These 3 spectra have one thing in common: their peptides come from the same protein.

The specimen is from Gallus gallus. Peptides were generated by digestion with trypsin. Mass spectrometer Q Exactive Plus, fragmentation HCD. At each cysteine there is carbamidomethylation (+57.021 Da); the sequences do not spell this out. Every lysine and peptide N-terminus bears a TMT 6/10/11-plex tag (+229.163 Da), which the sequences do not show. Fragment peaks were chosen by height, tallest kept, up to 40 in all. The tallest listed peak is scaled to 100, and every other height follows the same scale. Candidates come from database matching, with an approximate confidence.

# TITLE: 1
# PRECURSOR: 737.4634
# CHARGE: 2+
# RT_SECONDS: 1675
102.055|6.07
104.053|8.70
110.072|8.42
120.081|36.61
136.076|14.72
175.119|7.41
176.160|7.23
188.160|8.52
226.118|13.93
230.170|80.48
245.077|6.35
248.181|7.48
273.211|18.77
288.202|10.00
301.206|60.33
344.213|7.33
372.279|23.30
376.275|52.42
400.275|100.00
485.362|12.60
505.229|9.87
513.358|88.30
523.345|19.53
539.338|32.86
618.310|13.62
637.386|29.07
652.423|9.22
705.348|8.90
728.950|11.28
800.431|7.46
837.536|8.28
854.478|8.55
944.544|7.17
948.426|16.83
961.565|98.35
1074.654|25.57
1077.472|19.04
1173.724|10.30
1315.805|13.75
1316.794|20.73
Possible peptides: {"AVLPQVNFK": 0.99}
Fragment annotation:
y1 376.275
y2 523.345
y3 637.386
y6 961.565
y7 1074.654
y8 1173.724
b1 301.206
b2 400.275
b3 513.358
b6 837.536
y6-NH3 944.544
a1 273.211
a2 372.279
a3 485.362
prec-NH3²⁺ 728.950
internal PQ 226.118
immonium F 120.081
cleaved tag 230.170

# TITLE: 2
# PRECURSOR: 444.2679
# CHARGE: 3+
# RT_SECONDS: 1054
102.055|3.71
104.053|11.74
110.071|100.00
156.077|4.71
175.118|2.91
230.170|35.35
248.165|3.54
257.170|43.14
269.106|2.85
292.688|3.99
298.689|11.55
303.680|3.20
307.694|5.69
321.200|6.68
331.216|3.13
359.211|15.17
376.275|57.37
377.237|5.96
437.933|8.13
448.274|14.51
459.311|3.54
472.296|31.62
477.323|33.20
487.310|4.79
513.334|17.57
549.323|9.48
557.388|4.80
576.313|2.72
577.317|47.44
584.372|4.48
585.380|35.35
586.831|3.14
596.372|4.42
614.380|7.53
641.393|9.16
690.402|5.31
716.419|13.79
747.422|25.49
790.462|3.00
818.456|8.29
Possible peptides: {"FAEIGAHK": 0.99}
Fragment annotation:
y1 376.275
y2 513.334
y2²⁺ 257.170
y3 584.372
y3²⁺ 292.688
y4 641.393
y4²⁺ 321.200
b1 377.237
b2 448.274
b3 577.317
b4 690.402
b5 747.422
b6 818.456
a3 549.323
a6 790.462
immonium E 102.055
immonium H 110.071
cleaved tag 230.170

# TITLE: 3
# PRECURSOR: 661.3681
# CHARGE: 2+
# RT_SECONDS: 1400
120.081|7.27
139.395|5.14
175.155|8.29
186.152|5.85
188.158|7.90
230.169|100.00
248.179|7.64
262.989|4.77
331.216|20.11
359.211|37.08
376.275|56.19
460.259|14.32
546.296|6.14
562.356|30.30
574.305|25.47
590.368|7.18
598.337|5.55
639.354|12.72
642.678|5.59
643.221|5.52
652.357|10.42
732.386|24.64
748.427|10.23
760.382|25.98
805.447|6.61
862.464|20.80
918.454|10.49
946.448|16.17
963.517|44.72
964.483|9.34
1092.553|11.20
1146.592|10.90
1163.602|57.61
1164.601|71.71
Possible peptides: {"ETGGWWK": 0.99}
Fragment annotation:
y1 376.275
y2 562.356
y3 748.427
y4 805.447
y5 862.464
y6 963.517
b1 359.211
b2 460.259
b4 574.305
b5 760.382
b6 946.448
a1 331.216
a5 732.386
prec-H2O²⁺ 652.357
cleaved tag 230.169

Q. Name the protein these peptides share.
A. 1-phosphatidylinositol 4,5-bisphosphate phosphodiesterase gamma (PLCG2, A0A8V0XNI4).

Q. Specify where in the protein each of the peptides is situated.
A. AVLPQVNFK (221-229), FAEIGAHK (240-247), ETGGWWK (855-861).

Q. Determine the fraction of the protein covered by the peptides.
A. 24 out of 1318 residues (2%).